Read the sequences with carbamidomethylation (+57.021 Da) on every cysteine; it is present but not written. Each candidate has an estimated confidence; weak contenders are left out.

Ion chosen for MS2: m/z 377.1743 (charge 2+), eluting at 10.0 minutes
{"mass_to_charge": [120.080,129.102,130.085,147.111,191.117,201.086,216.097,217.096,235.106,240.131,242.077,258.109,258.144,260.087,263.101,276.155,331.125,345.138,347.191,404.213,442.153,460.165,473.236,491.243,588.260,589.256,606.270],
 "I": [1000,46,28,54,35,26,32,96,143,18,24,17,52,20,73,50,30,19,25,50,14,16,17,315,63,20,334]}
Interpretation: FDSGAEK
P(correct): 0.99
PTMs: none; Elemental formula: C32H48N8O13; Calculated mass: 752.3341 Da; Precursor mass error: -0.0 ppm; Explained intensity: 92%; Source protein: Guanyl-specific ribonuclease pgl-3 (pgl-3, G5EBV6); Organism: Caenorhabditis elegans
Marked peaks: imm. F = 120.080 | y1-H2O = 129.102 | y1-NH3 = 130.085 | y1 = 147.111 | AE internal = 201.086 | SGA internal = 216.097 | a2 = 235.106 | DSG-H2O internal = 242.077 | GAE internal = 258.109 | y2-H2O = 258.144 | DSG internal = 260.087 | b2 = 263.101 | y2 = 276.155 | DSGA internal = 331.125 | SGAE internal = 345.138 | y3 = 347.191 | y4 = 404.213 | y5-H2O = 473.236 | y5 = 491.243 | y6-H2O = 588.260 | y6 = 606.270

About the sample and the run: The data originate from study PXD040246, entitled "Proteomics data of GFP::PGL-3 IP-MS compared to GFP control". Source species: Caenorhabditis elegans. Conditions of this sample: material: embryos; treatment: heat stress (26 °C); extract: GFP-Trap immunoprecipitation. The protein sample was treated with trypsin for digestion. MS/MS on Orbitrap Exploris 480, fragmentation by HCD.